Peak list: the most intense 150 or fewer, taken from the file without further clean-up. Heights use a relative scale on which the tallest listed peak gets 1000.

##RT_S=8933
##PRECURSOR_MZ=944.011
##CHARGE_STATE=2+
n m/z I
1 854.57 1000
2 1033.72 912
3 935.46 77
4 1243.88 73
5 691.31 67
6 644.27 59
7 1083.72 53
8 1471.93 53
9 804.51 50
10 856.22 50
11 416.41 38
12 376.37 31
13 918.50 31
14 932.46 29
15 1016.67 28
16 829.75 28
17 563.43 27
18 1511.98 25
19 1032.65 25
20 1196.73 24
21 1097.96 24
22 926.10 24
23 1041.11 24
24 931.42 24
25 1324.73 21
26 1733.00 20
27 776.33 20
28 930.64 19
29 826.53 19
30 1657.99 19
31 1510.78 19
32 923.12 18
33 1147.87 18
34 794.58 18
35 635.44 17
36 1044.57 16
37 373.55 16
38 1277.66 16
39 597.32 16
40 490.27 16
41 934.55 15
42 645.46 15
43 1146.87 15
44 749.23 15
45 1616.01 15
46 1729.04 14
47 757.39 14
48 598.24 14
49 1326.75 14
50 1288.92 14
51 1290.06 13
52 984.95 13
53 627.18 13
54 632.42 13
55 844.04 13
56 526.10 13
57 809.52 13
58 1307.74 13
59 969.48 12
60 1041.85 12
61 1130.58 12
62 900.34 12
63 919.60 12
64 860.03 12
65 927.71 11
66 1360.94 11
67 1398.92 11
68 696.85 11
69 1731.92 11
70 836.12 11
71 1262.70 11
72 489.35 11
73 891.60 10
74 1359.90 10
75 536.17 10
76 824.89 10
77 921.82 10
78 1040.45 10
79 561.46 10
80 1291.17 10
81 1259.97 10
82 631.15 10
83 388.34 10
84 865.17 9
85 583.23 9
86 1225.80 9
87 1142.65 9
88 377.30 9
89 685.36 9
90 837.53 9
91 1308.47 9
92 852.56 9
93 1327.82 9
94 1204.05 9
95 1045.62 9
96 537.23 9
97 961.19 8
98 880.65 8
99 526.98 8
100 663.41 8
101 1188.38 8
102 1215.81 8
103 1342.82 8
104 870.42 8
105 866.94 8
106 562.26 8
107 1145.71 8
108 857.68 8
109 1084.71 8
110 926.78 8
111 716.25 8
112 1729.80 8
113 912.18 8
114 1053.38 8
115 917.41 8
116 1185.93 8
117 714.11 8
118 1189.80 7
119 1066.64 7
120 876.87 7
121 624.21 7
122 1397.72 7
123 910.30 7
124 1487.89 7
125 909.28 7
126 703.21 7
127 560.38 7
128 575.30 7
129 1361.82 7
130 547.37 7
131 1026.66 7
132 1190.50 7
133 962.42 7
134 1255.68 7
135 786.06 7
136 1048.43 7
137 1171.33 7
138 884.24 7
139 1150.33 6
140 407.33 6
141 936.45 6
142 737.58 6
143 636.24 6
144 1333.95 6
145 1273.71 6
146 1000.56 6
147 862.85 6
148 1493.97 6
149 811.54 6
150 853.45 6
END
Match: [+229.1629]-WFQINDPLPFQPR (0.99)
PTMs: a TMT 6/10/11-plex tag on the N-terminus; Molecular formula: C88[13C]4H132N21[15N]O21; Calculated mass: 1886.0042 Da; Explained intensity: 60%; Protein: CRE-TAG-53 protein (PAPYR_2922, A0ABQ8UND7); Species: Paratrimastix pyriformis; Specificity: one end was not made by the enzyme
Marked peaks: y7 (854.57), b6 (1033.72), b8 (1243.88), b3 (691.31), y5 (644.27), y9 (1083.72), y12 (1471.93), b4 (804.51), b1 (416.41), b5 (918.50), b6-17 (1016.67), b2 (563.43), y10 (1196.73), y11 (1324.73), y5 isotope (645.46), b5 isotope (919.60), y9 isotope (1084.71)

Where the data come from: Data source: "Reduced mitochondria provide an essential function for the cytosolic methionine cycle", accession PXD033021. Organism of origin: Paratrimastix pyriformis. Conditions of this sample: material: cells; tmt channels: differential centrifugation subcellular fractions (LOPIT). enzyme=trypsin. Fragmentation: CID; instrument: Orbitrap Fusion. Fragments were measured at unit resolution, so match them within 0.5 m/z.